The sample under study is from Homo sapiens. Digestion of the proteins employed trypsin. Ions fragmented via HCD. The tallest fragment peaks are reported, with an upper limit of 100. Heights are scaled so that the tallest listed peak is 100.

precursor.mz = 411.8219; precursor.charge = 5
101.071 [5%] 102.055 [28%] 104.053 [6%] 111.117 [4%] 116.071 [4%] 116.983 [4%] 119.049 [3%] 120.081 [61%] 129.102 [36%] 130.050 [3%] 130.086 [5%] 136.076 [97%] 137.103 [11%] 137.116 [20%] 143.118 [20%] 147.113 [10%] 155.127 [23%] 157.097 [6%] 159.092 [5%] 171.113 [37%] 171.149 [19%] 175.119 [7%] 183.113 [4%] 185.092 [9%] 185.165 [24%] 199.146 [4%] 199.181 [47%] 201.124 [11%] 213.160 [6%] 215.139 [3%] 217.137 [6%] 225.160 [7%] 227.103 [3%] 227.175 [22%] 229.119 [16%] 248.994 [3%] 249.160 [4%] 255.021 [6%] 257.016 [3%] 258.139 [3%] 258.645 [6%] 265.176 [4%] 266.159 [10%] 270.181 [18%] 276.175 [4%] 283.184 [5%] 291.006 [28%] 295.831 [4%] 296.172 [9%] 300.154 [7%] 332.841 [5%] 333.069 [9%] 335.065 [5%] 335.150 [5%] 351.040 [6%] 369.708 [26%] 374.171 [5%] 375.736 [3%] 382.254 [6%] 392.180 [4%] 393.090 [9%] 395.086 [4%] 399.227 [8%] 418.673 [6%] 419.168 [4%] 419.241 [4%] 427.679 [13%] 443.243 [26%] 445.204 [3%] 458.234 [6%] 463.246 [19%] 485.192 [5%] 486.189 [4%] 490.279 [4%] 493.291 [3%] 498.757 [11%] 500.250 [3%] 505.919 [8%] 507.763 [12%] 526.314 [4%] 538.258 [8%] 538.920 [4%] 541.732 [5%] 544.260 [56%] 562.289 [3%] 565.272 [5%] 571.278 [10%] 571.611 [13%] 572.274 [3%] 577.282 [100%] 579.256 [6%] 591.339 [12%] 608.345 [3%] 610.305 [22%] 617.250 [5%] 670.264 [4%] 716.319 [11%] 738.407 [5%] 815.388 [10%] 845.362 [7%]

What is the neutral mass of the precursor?
2054.073 Da, which is the difference m/z − 1.00728 multiplied by 5.

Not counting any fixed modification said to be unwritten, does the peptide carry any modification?
Yes. The peptide carries the following: carbamidomethylation on C15.

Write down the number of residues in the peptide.
Its length is 16 residues.

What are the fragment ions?
E immonium: 102.055
F immonium: 120.081
y(1): 175.119
a(2): 199.181
b(2): 227.175
y(6)(3+): 295.831
y(4)(2+): 296.172
y(2): 335.150
y(5)(2+): 369.708
y(6)(2+): 443.243
y(3): 463.246
y(7)-H2O(2+): 498.757
int. VDRE: 500.250
y(11)(3+): 505.919
y(7)(2+): 507.763
y(12)(3+): 544.260
y(8)(2+): 565.272
y(13)(3+): 577.282
y(4): 591.339
y(14)(3+): 610.305
y(5): 738.407

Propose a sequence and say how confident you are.
1) LLVVDRETDEFFKKC[Carbamidomethyl]R 0.99

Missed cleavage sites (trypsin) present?
Uncut after R6, K13 and K14; total 3.